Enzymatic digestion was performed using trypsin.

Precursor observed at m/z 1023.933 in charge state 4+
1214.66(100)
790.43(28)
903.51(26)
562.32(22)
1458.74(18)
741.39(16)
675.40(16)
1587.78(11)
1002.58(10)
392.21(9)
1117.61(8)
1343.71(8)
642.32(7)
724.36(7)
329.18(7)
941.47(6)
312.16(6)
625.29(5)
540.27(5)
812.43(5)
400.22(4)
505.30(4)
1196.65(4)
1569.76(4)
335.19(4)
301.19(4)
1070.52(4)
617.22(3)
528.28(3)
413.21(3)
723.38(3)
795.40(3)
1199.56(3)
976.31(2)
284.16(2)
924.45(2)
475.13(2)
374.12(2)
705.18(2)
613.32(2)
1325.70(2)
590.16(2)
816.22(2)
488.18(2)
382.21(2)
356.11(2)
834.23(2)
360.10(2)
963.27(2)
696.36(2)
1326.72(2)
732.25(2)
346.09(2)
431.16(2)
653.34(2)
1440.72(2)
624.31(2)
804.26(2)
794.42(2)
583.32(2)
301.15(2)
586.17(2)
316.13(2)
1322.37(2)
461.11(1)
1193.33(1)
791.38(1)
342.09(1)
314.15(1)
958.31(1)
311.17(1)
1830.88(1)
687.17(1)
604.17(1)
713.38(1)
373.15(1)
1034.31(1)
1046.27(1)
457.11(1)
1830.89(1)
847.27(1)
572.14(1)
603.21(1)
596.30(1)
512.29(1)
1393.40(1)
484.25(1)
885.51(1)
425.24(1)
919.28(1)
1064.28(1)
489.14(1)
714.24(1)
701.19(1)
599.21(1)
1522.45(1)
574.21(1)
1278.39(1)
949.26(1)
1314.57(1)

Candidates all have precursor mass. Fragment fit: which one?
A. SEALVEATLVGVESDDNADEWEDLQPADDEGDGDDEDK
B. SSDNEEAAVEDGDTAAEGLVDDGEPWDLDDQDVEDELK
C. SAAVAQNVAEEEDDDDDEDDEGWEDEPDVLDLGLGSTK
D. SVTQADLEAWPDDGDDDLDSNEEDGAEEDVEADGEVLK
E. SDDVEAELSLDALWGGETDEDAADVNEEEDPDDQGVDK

Answer: C (SAAVAQNVAEEEDDDDDEDDEGWEDEPDVLDLGLGSTK). Matched fragment ions of the b and y series: 0 for A, 0 for B, 24 for C, 0 for D and 0 for E.

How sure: high, 99%
Matched peaks: a4+ = 301.19, b4-H2O+ = 311.17, internal-PDV = 312.16, internal-AQN = 314.15, internal-WE = 316.13, b4+ = 329.18, y3+ = 335.19, internal-EDD-H2O = 342.09, internal-DDD = 346.09, internal-EED-H2O = 356.11, internal-EDD = 360.10, internal-EGW = 373.15, internal-EED = 374.12, b5-H2O+ = 382.21, y4+ = 392.21, b5+ = 400.22, internal-VAQN = 413.21, internal-PDVL = 425.24, internal-WED = 431.16, internal-DDDD = 461.11, internal-EDDD = 475.13, internal-DEGW = 488.18, internal-EEDD = 489.14, y5+ = 505.30, b6+ = 528.28, internal-PDVLD = 540.27, y6+ = 562.32, b7-H2O+ = 624.31, b7-NH3+ = 625.29, b7+ = 642.32, y7+ = 675.40, b8-H2O+ = 723.38, b8-NH3+ = 724.36, b8+ = 741.39, y8+ = 790.43, b9-H2O+ = 794.42, b9-NH3+ = 795.40, b9+ = 812.43, y9-H2O+ = 885.51, y9+ = 903.51, b10-NH3+ = 924.45, b10+ = 941.47, y10+ = 1002.58, b11+ = 1070.52, y11+ = 1117.61, y12-H2O+ = 1196.65, b12+ = 1199.56, y12+ = 1214.66, b13+ = 1314.57, y13-H2O+ = 1325.70, y13+ = 1343.71, y14-H2O+ = 1440.72, y14+ = 1458.74, y15-H2O+ = 1569.76, y15+ = 1587.78, y17+ = 1830.88